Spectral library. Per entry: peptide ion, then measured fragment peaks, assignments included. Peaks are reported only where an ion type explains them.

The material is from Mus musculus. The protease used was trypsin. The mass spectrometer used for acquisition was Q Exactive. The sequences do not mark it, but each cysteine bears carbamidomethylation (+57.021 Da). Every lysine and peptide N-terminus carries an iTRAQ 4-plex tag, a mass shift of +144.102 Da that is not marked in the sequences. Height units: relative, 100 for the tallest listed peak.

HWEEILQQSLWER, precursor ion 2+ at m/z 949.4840
101.0710   9 = imm. Q, 110.0710   71 = imm. H, 145.1080   100 = cleaved tag, 158.0920   15 = y1-NH3, 159.0920   44 = imm. W, 175.1190   87 = y1, 282.1680   21 = b1, 586.2950   11 = y4-NH3, 597.2910   11 = b3, 690.3600   10 = y5,
726.3330   22 = b4, 839.4150   15 = b5, 946.4760   12 = y7, 1059.5560   19 = y8, 1172.6400   13 = y9, 1301.6810   13 = y10, 1430.7230   11 = y11, 1616.8101   17 = y12
Est. probability: 99%

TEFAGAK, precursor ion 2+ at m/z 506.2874
102.0550   5 = imm. E, 120.0810   6 = imm. F, 145.1080   36 = cleaved tag, 218.1620   17 = a1, 246.1570   14 = b1, 276.1340   3 = int FAG, 291.2150   100 = y1, 345.2250   2 = y2-NH3, 347.2050   6 = a2, 362.2520   28 = y2,
375.1990   15 = b2, 402.2470   5 = y3-NH3, 419.2740   42 = y3, 490.3110   33 = y4, 494.2740   8 = a3, 522.2680   13 = b3, 593.3060   6 = b4, 637.3800   23 = y5, 650.3280   5 = b5, 721.3570   4 = b6,
748.4130   5 = y6-H2O, 766.4230   13 = y6
Est. probability: 99%

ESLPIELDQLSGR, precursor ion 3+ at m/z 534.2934
102.0550   9 = imm. E, 145.1090   13 = cleaved tag, 158.0920   9 = y1-NH3, 175.1190   18 = y1, 215.1140   4 = y2-NH3, 232.1400   9 = y2, 246.1560   4 = a1, 271.6560   4 = y5-H2O^2, 274.1520   8 = b1, 302.1460   5 = y3-NH3,
319.1720   27 = y3, 340.1500   5 = int ELD-H2O, 340.1860   5 = int PIE, 357.1760   5 = int LDQ, 358.1600   5 = int ELD, 361.1830   12 = b2, 432.2570   23 = y4, 446.2730   17 = a3, 456.2570   11 = b3-H2O, 474.2680   100 = b3,
542.3040   5 = y5-H2O, 543.2880   14 = y5-NH3, 560.3150   30 = y5, 571.3200   12 = b4, 656.4090   4 = a5, 675.3420   38 = y6, 684.4060   20 = b5, 788.4260   18 = y7, 813.4490   18 = b6, 899.4630   7 = y8-H2O,
917.4690   13 = y8
Est. probability: 99%

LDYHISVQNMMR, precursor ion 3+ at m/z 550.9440
101.0710   5 = imm. Q, 110.0710   77 = imm. H, 136.0760   11 = imm. Y, 145.1080   14 = cleaved tag, 158.0920   6 = y1-NH3, 175.1190   23 = y1, 201.1230   6 = int IS, 243.1090   6 = int QN, 258.1930   7 = b1, 273.1340   5 = int YH-CO,
289.1320   9 = y2-NH3, 301.1290   8 = int YH, 306.1590   6 = y2, 315.1650   4 = int SVQ, 337.1750   41 = b4^2, 373.2200   67 = b2, 374.1490   3 = int QNM, 393.7160   4 = b5^2, 420.1730   4 = y3-NH3, 428.2280   23 = b6-H2O^2,
429.2090   4 = int SVQN, 437.1990   5 = y3, 437.2330   16 = b6^2, 508.2890   30 = a3, 534.2150   7 = y4-NH3, 536.2840   76 = b3, 645.3480   35 = a4, 662.2750   16 = y5-NH3, 673.3430   36 = b4, 679.3010   34 = y5,
778.3710   27 = y6, 847.3880   4 = y7-H2O, 848.3760   9 = y7-NH3, 865.4010   100 = y7, 978.4860   21 = y8
Est. probability: 99%